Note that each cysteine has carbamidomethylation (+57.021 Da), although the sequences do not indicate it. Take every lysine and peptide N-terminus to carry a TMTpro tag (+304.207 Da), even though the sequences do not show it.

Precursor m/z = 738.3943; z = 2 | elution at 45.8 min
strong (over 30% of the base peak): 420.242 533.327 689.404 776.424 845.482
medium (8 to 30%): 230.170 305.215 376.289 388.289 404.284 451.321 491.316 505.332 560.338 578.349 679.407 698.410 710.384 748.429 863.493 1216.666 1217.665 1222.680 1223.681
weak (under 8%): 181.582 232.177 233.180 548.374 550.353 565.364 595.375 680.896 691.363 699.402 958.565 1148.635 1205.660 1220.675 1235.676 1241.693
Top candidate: DIPS[+79.9663]NNK
P(correct): 0.99
Other possibilities: n/a
PTMs: phosphorylation on S4
Chemical formula: C48[13C]14H105N12[15N]4O22P
Theoretical neutral mass: 1474.7678 Da
Precursor mass error: +4.2 ppm
Matched intensity: 50%
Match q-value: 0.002
Organism: Plasmodium falciparum
Measured neutral mass: 1474.774 Da
Residues the ladder does not order: P3-S4
Peak annotations: intact tag at 305.215 | b1 at 420.242 | y1 at 451.321 | a2 at 505.332 | b2 at 533.327 | y2 at 565.364 | y3 at 679.407 | parent-H3PO4^2+ at 689.404 | b4-H3PO4 at 699.402 | y4-H3PO4 at 748.429 | y5-H3PO4 at 845.482 | y6-H3PO4 at 958.565

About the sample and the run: The sample material stems from Plasmodium falciparum 3D7. Saponin-lysed schizonts, urea extraction, LysC/trypsin digestion, TMTpro 18-plex labelling, SMOAC (TiO2 and Fe-NTA) phosphopeptide enrichment, high-pH reversed-phase fractionation; nanoLC on 50 cm EASY-Spray column, Orbitrap DDA with HCD MS2 and SPS MS3. The sample: strain: 3D7; material: schizonts; treatment: compound 2 for 2 h then washout for 15 min; extract: phosphopeptides (SMOAC TiO2 and Fe-NTA), high pH reversed-phase fraction; tmt mix: PKG-GFP control, pkg T695A and pkg T695E lines (rapamycin treated), 3 biological x 2 technical replicates; fraction: 4. Cleaved with trypsin. Mass spectrometer Orbitrap Eclipse, fragmentation HCD.